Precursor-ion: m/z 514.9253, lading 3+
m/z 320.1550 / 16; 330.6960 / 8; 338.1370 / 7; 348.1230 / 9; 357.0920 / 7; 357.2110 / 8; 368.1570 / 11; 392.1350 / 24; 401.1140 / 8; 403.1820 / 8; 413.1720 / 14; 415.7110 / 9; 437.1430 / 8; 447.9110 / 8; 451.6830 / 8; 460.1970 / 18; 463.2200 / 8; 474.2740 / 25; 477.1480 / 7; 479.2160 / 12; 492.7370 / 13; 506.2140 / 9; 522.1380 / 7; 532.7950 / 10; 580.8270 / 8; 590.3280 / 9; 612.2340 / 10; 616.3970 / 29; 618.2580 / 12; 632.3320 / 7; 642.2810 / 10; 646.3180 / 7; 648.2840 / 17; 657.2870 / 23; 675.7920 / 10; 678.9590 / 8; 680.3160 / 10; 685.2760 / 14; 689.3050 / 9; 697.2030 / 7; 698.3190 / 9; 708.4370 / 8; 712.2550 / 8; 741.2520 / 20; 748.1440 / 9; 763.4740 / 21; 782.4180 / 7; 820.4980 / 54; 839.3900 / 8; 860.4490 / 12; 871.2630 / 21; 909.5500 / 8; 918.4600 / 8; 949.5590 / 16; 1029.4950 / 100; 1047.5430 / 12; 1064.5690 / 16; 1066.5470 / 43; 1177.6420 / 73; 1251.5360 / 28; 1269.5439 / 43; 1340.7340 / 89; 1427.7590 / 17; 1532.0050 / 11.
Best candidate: DSYLDEGFILDKK
Chance of being right: 80%
Next best: DSYLDEGFLLDKK (5%)
Neutral mass: 1541.754 Da
Peaks accounted for (first sequence): a3 (338.1370) | b3-H2O (348.1230) | b4 (479.2160) | y9++ (532.7950) | y10-NH3++ (580.8270) | y5 (616.3970) | y6 (763.4740) | y7 (820.4980) | y8 (949.5590) | y9-NH3 (1047.5430) | y9 (1064.5690) | y10 (1177.6420) | y11 (1340.7340) | y12 (1427.7590)

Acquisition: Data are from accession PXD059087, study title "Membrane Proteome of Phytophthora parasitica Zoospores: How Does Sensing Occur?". The specimen is from Phytophthora nicotianae. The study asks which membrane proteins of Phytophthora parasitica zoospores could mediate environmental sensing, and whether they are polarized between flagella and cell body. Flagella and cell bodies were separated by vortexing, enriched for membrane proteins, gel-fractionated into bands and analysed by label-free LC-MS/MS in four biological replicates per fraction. Recorded for this sample: material: zoospore flagella membrane fraction; time: zoospore stage; medium: V8 liquid medium, then 2% water agar for 7 days, zoospores released in water; extract: membrane-enriched (Mem-PER), SDS-PAGE gel band in-gel tryptic digest. The proteins were cleaved with trypsin. The data come from timsTOF Pro.